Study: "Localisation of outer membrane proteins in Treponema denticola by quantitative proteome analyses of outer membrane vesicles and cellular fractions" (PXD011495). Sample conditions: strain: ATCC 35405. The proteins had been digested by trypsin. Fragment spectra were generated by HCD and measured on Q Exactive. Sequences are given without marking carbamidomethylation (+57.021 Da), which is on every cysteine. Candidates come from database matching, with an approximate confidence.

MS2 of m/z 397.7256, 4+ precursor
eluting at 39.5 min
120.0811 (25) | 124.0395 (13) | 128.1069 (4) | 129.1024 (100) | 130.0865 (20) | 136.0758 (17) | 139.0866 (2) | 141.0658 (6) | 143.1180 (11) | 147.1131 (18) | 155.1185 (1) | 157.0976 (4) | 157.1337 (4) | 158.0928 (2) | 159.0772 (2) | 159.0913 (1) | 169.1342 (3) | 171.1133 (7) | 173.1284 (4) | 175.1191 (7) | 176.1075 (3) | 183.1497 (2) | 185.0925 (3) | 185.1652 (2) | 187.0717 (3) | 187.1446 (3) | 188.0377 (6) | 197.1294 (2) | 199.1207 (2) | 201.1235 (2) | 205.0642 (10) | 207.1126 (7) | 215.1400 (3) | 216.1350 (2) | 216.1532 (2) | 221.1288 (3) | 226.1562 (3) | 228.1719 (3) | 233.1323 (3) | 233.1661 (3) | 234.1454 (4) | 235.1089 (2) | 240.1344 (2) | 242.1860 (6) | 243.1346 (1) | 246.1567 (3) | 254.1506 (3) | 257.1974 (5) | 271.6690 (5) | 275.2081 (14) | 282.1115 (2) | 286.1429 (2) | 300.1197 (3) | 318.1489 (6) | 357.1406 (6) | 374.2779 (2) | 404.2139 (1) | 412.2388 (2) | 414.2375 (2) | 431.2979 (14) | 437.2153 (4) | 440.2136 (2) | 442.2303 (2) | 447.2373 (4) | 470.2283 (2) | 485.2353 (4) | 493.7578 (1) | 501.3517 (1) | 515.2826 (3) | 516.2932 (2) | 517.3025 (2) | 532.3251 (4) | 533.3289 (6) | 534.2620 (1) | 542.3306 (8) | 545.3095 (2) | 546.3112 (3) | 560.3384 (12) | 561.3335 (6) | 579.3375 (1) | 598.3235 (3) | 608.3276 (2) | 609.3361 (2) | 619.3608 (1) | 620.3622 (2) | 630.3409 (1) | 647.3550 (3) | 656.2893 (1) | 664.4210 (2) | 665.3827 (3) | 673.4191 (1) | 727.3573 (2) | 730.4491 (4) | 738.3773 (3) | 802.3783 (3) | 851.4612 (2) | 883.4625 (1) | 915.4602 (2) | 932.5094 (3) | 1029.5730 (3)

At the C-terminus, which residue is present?
Lysine [K].

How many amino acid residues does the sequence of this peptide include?
Its length is 15 residues.

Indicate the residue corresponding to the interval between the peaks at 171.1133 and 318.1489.
The gap equals 147.0356 and corresponds to methionine (M) with oxidation, which has a residue mass of 147.0354.

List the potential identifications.
- LGM[+15.9949]LKPSDGLEGVKK [99%]

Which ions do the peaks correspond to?
129.1024 (y1-H2O), 130.0865 (y1-NH3), 143.1180 (a2), 147.1131 (y1), 171.1133 (b2), 216.1532 (y4++), 254.1506 (b3-CH4SO), 257.1974 (y2-H2O), 271.6690 (y5-H2O++), 275.2081 (y2), 282.1115 (internal PSD-H2O), 286.1429 (internal DGL), 300.1197 (internal PSD), 318.1489 (b3), 357.1406 (internal PSDG), 374.2779 (y3), 414.2375 (y8-H2O++), 431.2979 (y4), 470.2283 (internal PSDGL), 515.2826 (y10++), 542.3306 (y5-H2O), 560.3384 (y5), 579.3375 (y11++), 673.4191 (y6), 730.4491 (y7), 851.4612 (b9-CH4SO), 915.4602 (b9), 932.5094 (y9), 1029.5730 (y10)

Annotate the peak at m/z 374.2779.
m/z 374.2779 = y3; the last 3 residues (VKK), charge 1+.

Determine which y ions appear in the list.
y1, y2, y3, y4, y5, y6, y7, y9, y10 and y11.

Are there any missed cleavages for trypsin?
1, after K14.

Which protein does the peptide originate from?
Hydro-lyase, tartrate/fumarate family, alpha subunit (TDE_1520, Q73MI8), residues 156 to 170.